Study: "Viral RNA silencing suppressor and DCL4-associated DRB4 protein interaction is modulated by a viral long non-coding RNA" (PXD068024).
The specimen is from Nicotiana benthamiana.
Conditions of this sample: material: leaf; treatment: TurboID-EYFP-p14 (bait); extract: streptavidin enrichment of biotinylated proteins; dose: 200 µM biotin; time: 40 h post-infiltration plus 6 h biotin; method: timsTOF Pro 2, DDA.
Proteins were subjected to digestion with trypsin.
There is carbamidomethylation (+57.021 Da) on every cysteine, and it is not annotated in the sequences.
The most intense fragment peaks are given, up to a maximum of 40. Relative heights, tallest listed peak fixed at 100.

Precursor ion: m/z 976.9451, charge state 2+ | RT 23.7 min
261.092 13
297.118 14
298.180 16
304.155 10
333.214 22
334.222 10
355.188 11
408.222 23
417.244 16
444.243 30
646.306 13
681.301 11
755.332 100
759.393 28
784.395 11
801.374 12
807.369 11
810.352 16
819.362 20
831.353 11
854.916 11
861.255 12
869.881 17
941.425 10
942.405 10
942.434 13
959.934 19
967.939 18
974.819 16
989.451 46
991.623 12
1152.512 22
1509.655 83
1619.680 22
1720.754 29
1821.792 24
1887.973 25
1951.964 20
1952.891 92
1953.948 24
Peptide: LTTQPEMYDDQDVLER
Est. probability: 90%
PTMs: none
Chemical formula: C82H129N21O32S
Calculated monoisotopic mass: 1951.8833 Da
Intensity explained: 65%
Bond coverage: 7 of 15
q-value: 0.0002
Order not shown by the fragments: L1-T2, P5-M7, Q11-V13, L14-R16
Peak annotations:
261.092: int(EM)
298.180: b3-H2O
417.244: y3
444.243: b4
755.332: y12++
759.393: y6
801.374: b7
810.352: y13-H2O++
819.362: y13++
869.881: y14++
967.939: parent-H2O++
989.451: y8
1152.512: y9
1509.655: y12
1619.680: y13-H2O
1720.754: y14-H2O
1821.792: y15-H2O
1952.891: parent